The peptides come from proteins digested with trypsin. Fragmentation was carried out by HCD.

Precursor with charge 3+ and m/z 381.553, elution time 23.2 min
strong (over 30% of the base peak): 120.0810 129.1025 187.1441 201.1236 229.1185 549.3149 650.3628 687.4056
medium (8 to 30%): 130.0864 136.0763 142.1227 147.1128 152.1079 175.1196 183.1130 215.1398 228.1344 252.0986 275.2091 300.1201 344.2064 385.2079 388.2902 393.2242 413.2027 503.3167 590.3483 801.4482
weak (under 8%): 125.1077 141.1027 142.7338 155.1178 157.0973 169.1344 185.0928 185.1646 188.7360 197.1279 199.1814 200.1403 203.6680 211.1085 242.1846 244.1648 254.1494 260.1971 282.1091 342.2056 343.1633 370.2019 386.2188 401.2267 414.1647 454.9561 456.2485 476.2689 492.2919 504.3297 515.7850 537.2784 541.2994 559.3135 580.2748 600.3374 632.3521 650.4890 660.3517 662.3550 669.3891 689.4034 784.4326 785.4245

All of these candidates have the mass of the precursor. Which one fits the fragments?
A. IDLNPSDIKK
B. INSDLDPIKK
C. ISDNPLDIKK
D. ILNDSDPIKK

Answer: A, IDLNPSDIKK. Matched fragment ions of the b and y series: 12 for A, 4 for B, 5 for C and 6 for D.

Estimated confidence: 99%
Annotated peaks: y1 = 147.1128 | y2 = 275.2091 | y3 = 388.2902 | y4 = 503.3167 | y5 = 590.3483 | y6 = 687.4056 | y6^2 = 344.2064 | y7 = 801.4482 | y7^2 = 401.2267 | b2 = 229.1185 | b3 = 342.2056 | b4 = 456.2485 | y1-H2O = 129.1025 | y1-NH3 = 130.0864 | y6-H2O = 669.3891 | y7-NH3 = 784.4326 | b2-H2O = 211.1085 | a2 = 201.1236 | internal PSD-H2O = 282.1091 | internal PSD = 300.1201 | internal DLN = 343.1633 | internal PSDI = 413.2027 | internal NPSD = 414.1647 | internal PSDIK = 541.2994